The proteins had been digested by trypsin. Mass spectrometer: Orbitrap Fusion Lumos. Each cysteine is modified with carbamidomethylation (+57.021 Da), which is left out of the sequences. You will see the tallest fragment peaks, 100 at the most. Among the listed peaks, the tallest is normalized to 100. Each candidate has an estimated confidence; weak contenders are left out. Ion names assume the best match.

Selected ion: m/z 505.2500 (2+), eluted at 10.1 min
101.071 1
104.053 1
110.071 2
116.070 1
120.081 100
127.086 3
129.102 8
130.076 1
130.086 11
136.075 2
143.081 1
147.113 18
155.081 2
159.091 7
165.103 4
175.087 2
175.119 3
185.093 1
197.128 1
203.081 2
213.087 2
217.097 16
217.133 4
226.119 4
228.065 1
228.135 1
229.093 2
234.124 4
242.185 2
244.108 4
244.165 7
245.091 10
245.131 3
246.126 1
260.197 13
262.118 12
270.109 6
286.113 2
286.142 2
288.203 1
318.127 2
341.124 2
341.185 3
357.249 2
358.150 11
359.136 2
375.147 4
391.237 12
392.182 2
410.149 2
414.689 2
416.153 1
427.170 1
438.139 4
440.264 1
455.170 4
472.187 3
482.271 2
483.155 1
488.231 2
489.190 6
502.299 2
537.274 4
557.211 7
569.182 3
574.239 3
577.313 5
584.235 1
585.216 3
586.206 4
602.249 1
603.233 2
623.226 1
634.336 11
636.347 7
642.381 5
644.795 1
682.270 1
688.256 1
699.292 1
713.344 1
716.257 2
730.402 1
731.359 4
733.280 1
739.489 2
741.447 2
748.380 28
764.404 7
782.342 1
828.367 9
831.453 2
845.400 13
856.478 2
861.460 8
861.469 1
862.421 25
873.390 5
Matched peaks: y1 +K = 147.113 | y2 +I = 260.197 | y3 +M = 391.237 | y4 +W = 577.313 | y5 +G = 634.336 | y6 +N = 748.380 | y7 +N = 862.421 | b2 +FN = 262.118 | y1-H2O = 129.102 | y1-NH3 = 130.086 | y2-H2O = 242.185 | y6-NH3 = 731.359 | y7-NH3 = 845.400 | b2-H2O = 244.108 | b2-NH3 = 245.091 | b3-H2O = 358.150 | b3-NH3 = 359.136 | b4-NH3 = 416.153 | b6-NH3 = 733.280 | a2 = 234.124 | internal NN = 229.093 | internal MI = 245.131 | internal NNG = 286.113 | internal WM = 318.127 | internal GWM = 375.147 | internal GWMI = 488.231 | internal NGWM = 489.190 | immonium M = 104.053 | immonium F = 120.081 | immonium W = 159.091
Assignment: FNNGWMIK
How sure: 99%
Lower-ranked matches: nothing close
Modifications: none
Chemical formula: C47H68N12O11S
Error: +0.3 ppm
Share of listed intensity explained: 63%
Observed mass: 1008.485 Da
Residues the ladder does not order: none